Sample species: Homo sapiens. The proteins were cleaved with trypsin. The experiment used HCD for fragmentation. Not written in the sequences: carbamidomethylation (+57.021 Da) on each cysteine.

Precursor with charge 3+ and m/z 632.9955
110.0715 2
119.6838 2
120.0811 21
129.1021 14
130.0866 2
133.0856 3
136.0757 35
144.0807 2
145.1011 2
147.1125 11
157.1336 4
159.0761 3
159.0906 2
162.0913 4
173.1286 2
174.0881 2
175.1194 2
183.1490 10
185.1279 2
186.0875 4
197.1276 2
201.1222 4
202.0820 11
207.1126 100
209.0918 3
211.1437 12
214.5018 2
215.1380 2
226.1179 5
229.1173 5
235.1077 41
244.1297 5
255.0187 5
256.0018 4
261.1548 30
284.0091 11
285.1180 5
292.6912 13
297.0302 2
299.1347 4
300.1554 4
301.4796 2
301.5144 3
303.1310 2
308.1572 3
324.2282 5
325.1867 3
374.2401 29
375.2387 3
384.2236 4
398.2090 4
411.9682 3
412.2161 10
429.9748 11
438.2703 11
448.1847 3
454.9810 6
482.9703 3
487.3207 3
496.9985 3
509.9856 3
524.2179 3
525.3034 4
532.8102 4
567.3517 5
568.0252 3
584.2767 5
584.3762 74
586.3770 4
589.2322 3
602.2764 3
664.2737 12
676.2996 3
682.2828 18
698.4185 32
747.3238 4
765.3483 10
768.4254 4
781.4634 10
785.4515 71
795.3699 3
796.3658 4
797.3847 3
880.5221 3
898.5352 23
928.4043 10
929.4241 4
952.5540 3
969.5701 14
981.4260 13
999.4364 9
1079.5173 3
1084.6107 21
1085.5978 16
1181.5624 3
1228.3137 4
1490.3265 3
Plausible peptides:
#1 SFYGSGTIDALSNPILNK | 0.99
Modifications: none; Mass error: +0.9 ppm; Cleavages seen: 10 of 17; Source protein: Fidgetin-like protein 1 (FIGNL1, Q6PIW4); Location: 259-276; Precursor neutral mass: 1895.965 Da
Marked peaks:
mz,ion
207.1126,a2
584.3762,y5
785.4515,y7
235.1077,b2
136.0757,imm. Y
698.4185,y6
261.1548,y2
374.2401,y3
898.5352,y8
120.0811,imm. F
682.2828,b7-H2O
969.5701,y9
129.1021,y1-H2O
981.4260,b10-H2O
292.6912,y5 2+
211.1437,int PI
147.1125,y1
202.0820,int SN
438.2703,int NPIL
928.4043,b9
183.1490,int PI-CO
412.2161,int LSNP
999.4364,b10
324.2282,int PIL
244.1297,y2-NH3
229.1173,int ID
567.3517,y5-NH3
384.2236,y7-H2O 2+
201.1222,int LS
299.1347,int SNP
300.1554,int IDA
768.4254,y7-NH3
157.1336,int AL-CO
880.5221,y8-H2O
795.3699,b8-H2O
952.5540,y9-NH3
325.1867,int NPI
159.0761,int GT
524.2179,b5-H2O
487.3207,y4
185.1279,int AL
215.1380,int TI
303.1310,int GSGT
130.0866,y1-NH3
173.1286,int LS-CO
174.0881,int SN-CO
197.1276,int TI-H2O